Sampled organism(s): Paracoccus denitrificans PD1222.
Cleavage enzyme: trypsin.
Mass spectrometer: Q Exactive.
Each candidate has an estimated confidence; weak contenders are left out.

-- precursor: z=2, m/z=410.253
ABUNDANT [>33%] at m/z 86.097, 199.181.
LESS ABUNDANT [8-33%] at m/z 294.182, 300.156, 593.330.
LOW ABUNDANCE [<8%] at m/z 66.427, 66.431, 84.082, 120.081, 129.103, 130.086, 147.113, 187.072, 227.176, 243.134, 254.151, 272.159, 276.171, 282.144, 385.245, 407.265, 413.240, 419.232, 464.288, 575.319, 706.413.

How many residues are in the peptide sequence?
Residue count: 7.

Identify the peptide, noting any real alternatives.
  LIEGIFK - 99%

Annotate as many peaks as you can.
86.097 (immonium L/I), 199.181 (a2), 593.330 (y5), 294.182 (y2), 300.156 (internal-IEG), 147.113 (y1), 120.081 (immonium F), 706.413 (y6), 227.176 (b2), 129.103 (y1-H2O), 575.319 (y5-H2O), 464.288 (y4), 276.171 (y2-H2O), 187.072 (internal-EG), 84.082 (immonium K-NH3), 130.086 (y1-NH3), 243.134 (internal-IE), 385.245 (a4), 413.240 (b4), 407.265 (y3), 282.144 (internal-IEG-H2O)

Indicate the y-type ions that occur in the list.
y1, y2, y3, y4, y5 and y6.